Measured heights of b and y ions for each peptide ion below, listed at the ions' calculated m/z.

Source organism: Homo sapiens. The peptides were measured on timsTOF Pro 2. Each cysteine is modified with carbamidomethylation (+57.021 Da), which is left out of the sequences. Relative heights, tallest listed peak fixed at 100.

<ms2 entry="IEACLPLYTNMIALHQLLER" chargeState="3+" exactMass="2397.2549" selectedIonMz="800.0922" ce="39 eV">
<mz>243.134 314.171 417.246 474.202 490.288 546.830 587.286 612.350 658.388 684.339 719.895 795.447 797.423 801.427 857.969 906.495 908.531 963.037 979.568 1043.053 1078.571 1092.652 1223.693 1337.736 1438.783</mz>
<intensity>64 36 54 98 75 35 76 60 62 49 59 42 36 50 47 98 32 48 100 41 38 18 45 12 32</intensity>
<assignment>"b(2)" "b(3)" "y(3)" "b(4)" "y(8)++" "y(9)++" "b(5)" "y(10)++" "y(5)" "b(6)" "y(12)++" "y(6)" "b(7)" "y(13)++" "y(14)++" "y(15)++" "y(7)" "y(16)++" "y(8)" "y(17)++" "y(18)++" "y(9)" "y(10)" "y(11)" "y(12)"</assignment>
</ms2>

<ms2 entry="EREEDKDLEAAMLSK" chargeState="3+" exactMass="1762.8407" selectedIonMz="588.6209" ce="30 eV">
<mz>451.696 478.269 549.307 608.278 620.344 643.797 659.263 709.317 749.386 765.859 787.358 862.470 902.385 977.497</mz>
<intensity>100 50 58 98 72 81 58 93 54 60 66 79 40 49</intensity>
<assignment>"b(7)++" "y(4)" "y(5)" "b(10)++" "y(6)" "b(11)++" "b(5)" "b(12)++" "y(7)" "b(13)++" "b(6)" "y(8)" "b(7)" "y(9)"</assignment>
</ms2>

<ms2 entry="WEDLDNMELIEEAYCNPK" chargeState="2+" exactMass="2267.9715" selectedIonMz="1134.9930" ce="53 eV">
<mz>358.208 431.156 518.239 659.267 681.302 752.340 773.310 881.382 904.351 1010.425 1123.509 1146.477 1236.593 1259.561 1365.635</mz>
<intensity>69 97 71 86 64 53 100 8 31 79 58 55 68 64 100</intensity>
<assignment>"y(3)" "b(3)" "y(4)" "b(5)" "y(5)" "y(6)" "b(6)" "y(7)" "b(7)" "y(8)" "y(9)" "b(9)" "y(10)" "b(10)" "y(11)"</assignment>
</ms2>

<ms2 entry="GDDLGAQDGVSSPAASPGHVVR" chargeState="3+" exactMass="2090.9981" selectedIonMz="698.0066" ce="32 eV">
<mz>373.256 401.167 458.188 495.778 529.225 539.294 657.284 660.855 664.389 718.368 751.421 772.311 782.397 817.916 822.458 829.332 846.427 893.495 902.969 928.401 960.482 990.548 1015.433 1077.580 1102.465 1164.612 1320.702</mz>
<intensity>35 33 26 52 41 58 37 28 100 42 36 23 68 77 21 27 33 42 41 17 18 32 19 30 11 31 11</intensity>
<assignment>"y(3)" "b(4)" "b(5)" "y(10)++" "b(6)" "y(11)++" "b(7)" "y(14)++" "y(6)" "y(15)++" "y(7)" "b(8)" "y(16)++" "y(17)++" "y(8)" "b(9)" "y(18)++" "y(9)" "y(19)++" "b(10)" "y(20)++" "y(10)" "b(11)" "y(11)" "b(12)" "y(12)" "y(14)"</assignment>
</ms2>

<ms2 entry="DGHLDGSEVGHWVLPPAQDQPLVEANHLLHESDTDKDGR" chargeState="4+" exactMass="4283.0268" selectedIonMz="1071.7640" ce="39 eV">
<mz>475.262 552.739 595.247 645.779 691.337 695.313 751.855 918.927 967.412 1005.969 1073.530 1104.470 1137.559 1195.073 1259.102 1272.582 1343.147 1391.673 1502.702</mz>
<intensity>100 75 75 78 34 40 98 28 26 56 5 27 72 68 32 28 54 54 29</intensity>
<assignment>"y(4)" "b(11)++" "b(6)" "b(12)++" "y(6)" "b(13)++" "b(14)++" "y(16)++" "b(10)" "b(19)++" "y(19)++" "b(11)" "y(20)++" "y(21)++" "y(22)++" "y(11)" "y(24)++" "y(25)++" "b(14)"</assignment>
</ms2>

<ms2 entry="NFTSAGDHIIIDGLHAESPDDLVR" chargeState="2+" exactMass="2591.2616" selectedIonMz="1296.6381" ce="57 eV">
<mz>387.271 693.284 943.427 1284.622 1308.654</mz>
<intensity>65 100 80 70 32</intensity>
<assignment>"y(3)" "b(7)" "b(9)" "b(12)" "y(12)"</assignment>
</ms2>

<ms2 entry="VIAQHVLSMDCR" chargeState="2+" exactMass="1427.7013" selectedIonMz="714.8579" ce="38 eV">
<mz>335.150 450.177 549.314 648.383 668.249 761.467 781.333 880.402 1017.460 1216.556 1329.640</mz>
<intensity>49 100 95 64 66 12 85 62 40 39 34</intensity>
<assignment>"y(2)" "y(3)" "b(5)" "b(6)" "y(5)" "b(7)" "y(6)" "y(7)" "y(8)" "y(10)" "y(11)"</assignment>
</ms2>

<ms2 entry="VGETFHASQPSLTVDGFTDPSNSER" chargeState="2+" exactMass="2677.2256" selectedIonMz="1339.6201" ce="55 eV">
<mz>592.269 689.321 742.352 829.384 905.396 957.442 1109.486 1323.581</mz>
<intensity>50 31 100 57 87 36 33 50</intensity>
<assignment>"y(5)" "y(6)" "b(7)" "b(8)" "y(8)" "b(9)" "y(10)" "y(12)"</assignment>
</ms2>